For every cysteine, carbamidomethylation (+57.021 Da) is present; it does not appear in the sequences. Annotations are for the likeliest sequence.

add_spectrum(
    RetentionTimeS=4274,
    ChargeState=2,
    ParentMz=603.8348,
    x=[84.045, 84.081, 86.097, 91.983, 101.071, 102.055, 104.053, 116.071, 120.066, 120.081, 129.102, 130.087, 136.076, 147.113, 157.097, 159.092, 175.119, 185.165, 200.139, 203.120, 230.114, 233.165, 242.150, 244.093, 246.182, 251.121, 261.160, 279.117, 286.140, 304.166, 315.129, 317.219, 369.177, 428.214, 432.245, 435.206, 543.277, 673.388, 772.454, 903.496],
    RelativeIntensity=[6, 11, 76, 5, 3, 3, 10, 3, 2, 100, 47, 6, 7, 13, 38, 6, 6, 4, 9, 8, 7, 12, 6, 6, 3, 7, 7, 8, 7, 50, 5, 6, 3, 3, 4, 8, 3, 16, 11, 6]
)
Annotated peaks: 84.045 = immonium Q-17; 84.081 = immonium K-17; 86.097 = immonium L/I; 101.071 = immonium Q; 104.053 = immonium M; 120.081 = immonium F; 129.102 = a1; 130.087 = y1-17; 147.113 = y1; 157.097 = b1; 242.150 = internal IQ; 244.093 = internal QD; 246.182 = y2; 251.121 = internal FM-28; 279.117 = internal FM; 286.140 = internal DAV; 304.166 = b2; 315.129 = internal QDA; 317.219 = y3; 428.214 = internal IQDA; 432.245 = y4; 435.206 = b3; 543.277 = y5-17; 673.388 = y6; 772.454 = y7; 903.496 = y8
Interpretation: [+43.0058]-LFMVIQDAVK
Estimated probability: 90%
Mods: carbamylation on the N-terminus
Chemical formula: C55H91N13O15S
Monoisotopic mass: 1205.6478 Da
Error: +6.0 ppm
Share of listed intensity explained: 85%
Bonds covered: 8 of 9
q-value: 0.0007
From protein: Chaperone protein skp (DYL72_03955, A0A191W5R4)
Location: 125-134

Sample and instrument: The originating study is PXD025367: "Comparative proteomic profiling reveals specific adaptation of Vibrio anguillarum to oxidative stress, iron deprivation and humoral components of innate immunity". Taxon: Vibrio anguillarum. Peptides were generated by digestion with trypsin. Acquisition details: instrument Q Exactive, fragmentation HCD.